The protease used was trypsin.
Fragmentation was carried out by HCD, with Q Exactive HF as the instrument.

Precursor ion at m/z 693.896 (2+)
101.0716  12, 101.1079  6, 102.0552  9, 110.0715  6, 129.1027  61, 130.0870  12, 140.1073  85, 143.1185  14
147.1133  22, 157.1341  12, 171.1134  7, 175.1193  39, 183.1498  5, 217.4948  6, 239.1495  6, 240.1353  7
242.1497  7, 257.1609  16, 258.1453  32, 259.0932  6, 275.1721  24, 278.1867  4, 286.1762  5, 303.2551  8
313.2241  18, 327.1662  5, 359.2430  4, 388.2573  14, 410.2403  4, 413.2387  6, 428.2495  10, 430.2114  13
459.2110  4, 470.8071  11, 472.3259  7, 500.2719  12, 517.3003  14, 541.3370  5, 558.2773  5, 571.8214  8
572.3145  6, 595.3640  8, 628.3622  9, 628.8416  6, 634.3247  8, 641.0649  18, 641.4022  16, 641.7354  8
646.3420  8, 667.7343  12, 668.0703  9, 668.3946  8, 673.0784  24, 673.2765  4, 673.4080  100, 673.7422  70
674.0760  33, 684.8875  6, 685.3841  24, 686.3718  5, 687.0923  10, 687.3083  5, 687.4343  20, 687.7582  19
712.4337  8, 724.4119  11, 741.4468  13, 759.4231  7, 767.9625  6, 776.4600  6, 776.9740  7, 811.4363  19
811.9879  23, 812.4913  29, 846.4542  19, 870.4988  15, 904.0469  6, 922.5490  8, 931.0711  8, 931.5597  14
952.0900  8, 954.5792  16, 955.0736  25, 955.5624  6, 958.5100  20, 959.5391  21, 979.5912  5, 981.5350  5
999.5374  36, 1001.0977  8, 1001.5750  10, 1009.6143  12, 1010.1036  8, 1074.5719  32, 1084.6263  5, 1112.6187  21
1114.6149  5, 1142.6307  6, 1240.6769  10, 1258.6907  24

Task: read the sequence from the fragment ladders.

In neutral form, the 2+ precursor at m/z 693.896 has a mass of 1385.777 Da.

y series | from C-terminus | start H2O + H+ (19.018):
y1 147.1133: +128.0955 = K
y2 275.1721: +128.0588 = Q
y3 388.2573: +113.0852 = L/I
y4 517.3003: +129.0430 = E
y5 646.3420: +129.0417 = E
y6 759.4231: +113.0811 = L/I
y7 846.4542: +87.0311 = S
y8 959.5391: +113.0849 = L/I
y9 1074.5719: +115.0328 = D
y 1258.6907: +184.1188 = a gap that may be A + L/I (this step gives no order)
Interval from the last y ion to the full peptide (MH+): 128.09 = K

b ladder from the N-terminus, baseline proton = 1.007:
b2 313.2241: +312.2168 = maybe R + R
b3 428.2495: +115.0254 = D
b4 541.3370: +113.0875 = L/I
b5 628.3622: +87.0252 = S
b6 741.4468: +113.0846 = L/I
b7 870.4988: +129.0520 = E
b8 999.5374: +129.0386 = E
b9 1112.6187: +113.0813 = L/I
b10 1240.6769: +128.0582 = Q
From the final b ion to the whole peptide (MH+ minus water): 128.10 = K

These steps get as far as K<gap 184.1188>DLSLEELQK, leaving the gaps open. Leu and Ile weigh the same, so both are written L.

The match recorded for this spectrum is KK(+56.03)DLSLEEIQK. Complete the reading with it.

184.1188 = K(+56.03) (calculated 184.121)
Calculated mass 1385.777 Da; observed 1385.777 Da.

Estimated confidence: probable
Peaks accounted for: 147.1133 y1; 275.1721 y2; 388.2573 y3; 517.3003 y4; 646.3420 y5; 759.4231 y6; 846.4542 y7; 959.5391 y8; 1074.5719 y9; 1258.6907 y10; 313.2241 b2; 428.2495 b3; 541.3370 b4; 628.3622 b5; 741.4468 b6; 870.4988 b7; 999.5374 b8; 500.2719 b8++; 1112.6187 b9; 1240.6769 b10; 129.1027 y1-H2O; 130.0870 y1-NH3; 257.1609 y2-H2O; 258.1453 y2-NH3; 410.2403 b3-H2O; 724.4119 b6-NH3; 981.5350 b8-H2O; 101.1079 a1; 1084.6263 a9; 684.8875 precursor-H2O++; 685.3841 precursor-NH3++; 413.2387 int. K(+56.03)DL; 459.2110 int. SLEE; 101.0716 Imm-Q; 102.0552 Imm-E